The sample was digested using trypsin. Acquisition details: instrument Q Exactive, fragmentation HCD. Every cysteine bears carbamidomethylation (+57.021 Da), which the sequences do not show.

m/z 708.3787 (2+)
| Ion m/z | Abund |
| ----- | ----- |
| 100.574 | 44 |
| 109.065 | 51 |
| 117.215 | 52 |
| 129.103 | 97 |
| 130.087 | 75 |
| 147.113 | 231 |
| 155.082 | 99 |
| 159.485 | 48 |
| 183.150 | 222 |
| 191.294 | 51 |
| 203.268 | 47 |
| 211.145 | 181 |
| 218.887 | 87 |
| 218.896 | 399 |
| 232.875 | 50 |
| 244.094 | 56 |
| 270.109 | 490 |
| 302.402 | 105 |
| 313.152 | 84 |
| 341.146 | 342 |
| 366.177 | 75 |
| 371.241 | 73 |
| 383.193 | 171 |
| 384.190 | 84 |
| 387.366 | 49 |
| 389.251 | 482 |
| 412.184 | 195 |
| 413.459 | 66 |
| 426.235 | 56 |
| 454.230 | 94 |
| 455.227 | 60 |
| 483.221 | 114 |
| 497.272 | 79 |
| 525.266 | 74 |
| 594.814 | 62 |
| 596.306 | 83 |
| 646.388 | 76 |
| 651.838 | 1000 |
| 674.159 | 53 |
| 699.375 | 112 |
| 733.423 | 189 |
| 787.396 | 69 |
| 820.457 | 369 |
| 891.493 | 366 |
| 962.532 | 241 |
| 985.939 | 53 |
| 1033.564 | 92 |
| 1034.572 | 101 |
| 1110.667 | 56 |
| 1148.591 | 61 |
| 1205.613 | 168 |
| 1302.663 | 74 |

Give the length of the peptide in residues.
14 residues long.

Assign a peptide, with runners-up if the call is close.
* LPGDAAASSSAVK[+114.0429]K [0.99]

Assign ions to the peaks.
147.113,y1
389.251,y2
646.388,y5
733.423,y6
820.457,y7
891.493,y8
962.532,y9
1033.564,y10
1148.591,y11
1205.613,y12
1302.663,y13
651.838,y13(2+)
211.145,b2
383.193,b4
454.230,b5
525.266,b6
596.306,b7
129.103,y1-18
130.087,y1-17
371.241,y2-18
183.150,a2
426.235,a5
497.272,a6
699.375,precursor-18(2+)
155.082,PG internal
244.094,GDA internal
270.109,PGD internal
341.146,PGDA internal
412.184,PGDAA internal
483.221,PGDAAA internal
1034.572,y10 M+1

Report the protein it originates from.
RNA polymerase I-specific transcription initiation factor RRN3 (RRN3, Q9NYV6), residues 10 to 23.

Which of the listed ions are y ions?
y1, y2, y5, y6, y7, y8, y9, y10, y11, y12 and y13.

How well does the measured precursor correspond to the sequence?
The calculated m/z equals 708.3781; accordingly, the error equals +0.9 ppm.